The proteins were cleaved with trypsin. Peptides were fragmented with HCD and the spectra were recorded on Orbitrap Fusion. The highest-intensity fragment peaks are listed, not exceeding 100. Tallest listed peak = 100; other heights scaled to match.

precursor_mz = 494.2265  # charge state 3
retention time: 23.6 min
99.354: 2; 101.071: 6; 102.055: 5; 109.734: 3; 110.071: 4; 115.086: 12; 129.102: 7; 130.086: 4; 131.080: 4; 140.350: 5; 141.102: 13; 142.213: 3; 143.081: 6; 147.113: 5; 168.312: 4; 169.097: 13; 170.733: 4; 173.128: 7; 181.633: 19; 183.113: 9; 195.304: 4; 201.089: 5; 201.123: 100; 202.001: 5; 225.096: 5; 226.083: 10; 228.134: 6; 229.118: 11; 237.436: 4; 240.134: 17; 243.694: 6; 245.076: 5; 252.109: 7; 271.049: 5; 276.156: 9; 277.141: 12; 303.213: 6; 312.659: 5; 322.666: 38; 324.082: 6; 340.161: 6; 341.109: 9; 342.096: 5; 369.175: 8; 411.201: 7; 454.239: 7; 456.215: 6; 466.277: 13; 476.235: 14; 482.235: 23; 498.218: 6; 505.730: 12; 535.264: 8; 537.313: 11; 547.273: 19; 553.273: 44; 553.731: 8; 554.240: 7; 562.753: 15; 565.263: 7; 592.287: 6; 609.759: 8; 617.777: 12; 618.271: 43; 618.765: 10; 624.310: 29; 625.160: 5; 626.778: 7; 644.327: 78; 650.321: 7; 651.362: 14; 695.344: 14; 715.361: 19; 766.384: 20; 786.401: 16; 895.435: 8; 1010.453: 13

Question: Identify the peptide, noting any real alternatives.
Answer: DLQNDEDNAYRK, probability 99%

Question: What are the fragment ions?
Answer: {"immonium Q": 101.071, "immonium E": 102.055, "y1-H2O": 129.102, "y1-NH3": 130.086, "y1": 147.113, "a2": 201.123, "b2": 229.118, "y2": 303.213, "y3": 466.277, "y8²⁺": 505.730, "y4": 537.313, "y9-NH3²⁺": 554.240, "y9²⁺": 562.753, "y10-H2O²⁺": 617.777, "y10-NH3²⁺": 618.271, "y10²⁺": 626.778, "y5": 651.362, "y6": 766.384, "y8": 1010.453}

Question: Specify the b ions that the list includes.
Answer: b2.

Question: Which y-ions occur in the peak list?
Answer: y1, y2, y3, y4, y5, y6, y8, y9 and y10.

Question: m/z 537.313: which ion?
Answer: mz=537.313; ion=y4; description=the last 4 residues (AYRK), charge 1+

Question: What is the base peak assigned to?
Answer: m/z 201.123: a2, the first 2 residues (DL), charge 1+, minus CO.